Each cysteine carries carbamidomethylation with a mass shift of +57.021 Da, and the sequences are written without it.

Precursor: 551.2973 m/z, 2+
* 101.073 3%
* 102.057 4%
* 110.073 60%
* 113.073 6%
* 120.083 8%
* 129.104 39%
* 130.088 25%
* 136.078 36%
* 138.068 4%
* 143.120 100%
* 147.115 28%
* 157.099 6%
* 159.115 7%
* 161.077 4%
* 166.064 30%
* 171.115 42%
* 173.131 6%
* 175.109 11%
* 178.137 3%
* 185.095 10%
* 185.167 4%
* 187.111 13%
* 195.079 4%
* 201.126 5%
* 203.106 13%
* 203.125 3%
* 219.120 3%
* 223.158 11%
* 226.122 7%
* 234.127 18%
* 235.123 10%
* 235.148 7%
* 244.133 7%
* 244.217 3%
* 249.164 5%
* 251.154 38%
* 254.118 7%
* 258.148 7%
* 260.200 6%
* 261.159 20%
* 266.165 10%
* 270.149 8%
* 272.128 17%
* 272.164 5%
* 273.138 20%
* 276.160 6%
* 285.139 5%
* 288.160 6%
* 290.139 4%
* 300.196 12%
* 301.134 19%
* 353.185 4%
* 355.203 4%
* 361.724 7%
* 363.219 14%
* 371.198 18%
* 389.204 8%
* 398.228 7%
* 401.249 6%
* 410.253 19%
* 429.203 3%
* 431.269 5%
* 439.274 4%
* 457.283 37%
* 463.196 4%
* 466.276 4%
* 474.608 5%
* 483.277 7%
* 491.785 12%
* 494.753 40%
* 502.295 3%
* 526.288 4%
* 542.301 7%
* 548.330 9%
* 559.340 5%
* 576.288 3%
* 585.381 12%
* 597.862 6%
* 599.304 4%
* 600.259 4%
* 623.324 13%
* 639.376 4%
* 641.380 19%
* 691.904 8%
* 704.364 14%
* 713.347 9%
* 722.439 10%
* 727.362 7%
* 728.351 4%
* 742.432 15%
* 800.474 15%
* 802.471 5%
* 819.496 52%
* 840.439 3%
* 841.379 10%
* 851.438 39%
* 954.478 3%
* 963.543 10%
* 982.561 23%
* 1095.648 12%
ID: IHFSNNIEK
ID confidence: 99%
Elemental formula: C49H76N14O15; Calculated mass: 1100.5615 Da; Precursor error: +16.9 ppm; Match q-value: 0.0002; From protein: Uncharacterized protein (CNY62_02905, A0A291BW23); Residues: 156-164; Residues whose order the peaks leave open: S4-N5
Peak assignments:
147.115  y1
276.160  y2
704.364  y6
851.438  y7
494.753  y8++
251.154  b2
398.228  b3
599.304  b5
713.347  b6
129.104  y1-H2O
130.088  y1-NH3
258.148  y2-H2O
234.127  b4-H2O++
223.158  a2
102.057  imm(E)
110.073  imm(H)
120.083  imm(F)
Likely also present: HYGALQGLNK (2+, m/z 550.80): y2 261.159, b2 301.134, y4 431.269, b7 727.362, y8 800.474, y9 963.543

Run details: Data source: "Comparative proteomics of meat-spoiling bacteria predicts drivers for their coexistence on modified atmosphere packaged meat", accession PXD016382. The sample: material: bacterial cells; medium: meat simulation medium; time: exponential growth phase. Enzyme: trypsin. Recorded with HCD fragmentation (instrument: Q Exactive HF-X).